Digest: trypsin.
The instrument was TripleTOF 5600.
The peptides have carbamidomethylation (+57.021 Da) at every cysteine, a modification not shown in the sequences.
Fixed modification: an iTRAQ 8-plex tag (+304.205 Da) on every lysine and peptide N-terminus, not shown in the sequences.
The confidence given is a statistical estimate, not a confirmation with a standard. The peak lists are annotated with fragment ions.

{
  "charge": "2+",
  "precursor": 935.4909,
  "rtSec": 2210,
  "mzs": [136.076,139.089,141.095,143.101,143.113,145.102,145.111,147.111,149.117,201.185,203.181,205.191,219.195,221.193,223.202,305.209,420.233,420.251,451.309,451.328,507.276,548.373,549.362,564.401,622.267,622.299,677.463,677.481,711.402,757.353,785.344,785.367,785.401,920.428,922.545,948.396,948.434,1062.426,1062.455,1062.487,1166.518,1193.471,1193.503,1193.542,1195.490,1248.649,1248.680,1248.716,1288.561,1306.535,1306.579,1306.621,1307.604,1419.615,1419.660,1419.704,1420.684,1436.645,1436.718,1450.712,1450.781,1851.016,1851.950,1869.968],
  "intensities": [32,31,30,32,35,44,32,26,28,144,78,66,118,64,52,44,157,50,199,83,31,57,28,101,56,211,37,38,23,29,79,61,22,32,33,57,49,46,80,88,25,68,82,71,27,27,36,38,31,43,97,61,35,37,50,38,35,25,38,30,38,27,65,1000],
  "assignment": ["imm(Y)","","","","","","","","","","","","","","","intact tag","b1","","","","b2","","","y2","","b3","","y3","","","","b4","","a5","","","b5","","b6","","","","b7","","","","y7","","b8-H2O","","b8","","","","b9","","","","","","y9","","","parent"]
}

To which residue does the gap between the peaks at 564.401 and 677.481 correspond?
Gap of 113.080 observed, consistent with residue mass 113.084 for leucine or isoleucine (L/I).

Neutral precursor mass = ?
A neutral mass of 1868.967 Da follows from (m/z − 1.00728) × 2.

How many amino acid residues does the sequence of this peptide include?
Residues: 10.

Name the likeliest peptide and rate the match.
DSDYYNMLLK
Confidence: high
Other candidates: none close

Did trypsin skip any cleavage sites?
Missed cleavages: none.

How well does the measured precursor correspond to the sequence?
With a calculated m/z of 935.4975, the error comes to -7.0 ppm.

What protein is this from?
AP complex subunit beta (AP2B1, A0ABI7YT77), residues 273 to 282.

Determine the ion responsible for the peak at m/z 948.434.
Peak m/z 948.434 -> b5: the first 5 residues (DSDYY), charge 1+.